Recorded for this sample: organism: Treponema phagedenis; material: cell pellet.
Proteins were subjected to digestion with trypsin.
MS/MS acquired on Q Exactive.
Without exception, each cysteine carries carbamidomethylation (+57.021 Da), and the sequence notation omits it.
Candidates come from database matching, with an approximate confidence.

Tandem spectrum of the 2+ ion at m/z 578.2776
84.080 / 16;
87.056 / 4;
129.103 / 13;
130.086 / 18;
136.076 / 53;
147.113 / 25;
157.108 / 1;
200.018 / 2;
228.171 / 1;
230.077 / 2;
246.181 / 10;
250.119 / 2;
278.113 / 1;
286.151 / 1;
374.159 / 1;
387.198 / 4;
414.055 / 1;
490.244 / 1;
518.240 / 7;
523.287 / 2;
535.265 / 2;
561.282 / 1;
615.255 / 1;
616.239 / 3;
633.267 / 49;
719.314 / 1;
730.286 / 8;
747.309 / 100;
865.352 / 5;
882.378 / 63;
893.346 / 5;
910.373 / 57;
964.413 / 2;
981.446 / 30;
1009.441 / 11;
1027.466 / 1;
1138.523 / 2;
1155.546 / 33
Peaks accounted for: b6 747.309 | a7 882.378 | b7 910.373 | immonium Y 136.076 | b5 633.267 | prec 1155.546 | a8 981.446 | y1 147.113 | y1-NH3 130.086 | immonium K-NH3 84.080 | y1-H2O 129.103 | b8 1009.441 | y2 246.181 | b6-NH3 730.286 | b4 518.240 | b7-NH3 893.346 | immonium N 87.056 | b3 387.198 | b5-NH3 616.239 | internal NY-CO 250.119 | y4 523.287 | internal DN 230.077 | internal NY 278.113 | y2-H2O 228.171 | b5-H2O 615.255 | b6^2 374.159 | a6 719.314 | b2 286.151 | a4 490.244
Peptide: RETMDNYVK (0.99)
Modified residues: none; Elemental formula: C48H78N14O17S; Calculated mass: 1154.5390 Da; Precursor error: +1.4 ppm; Bond coverage: 7 of 8; Observed mass: 1154.541 Da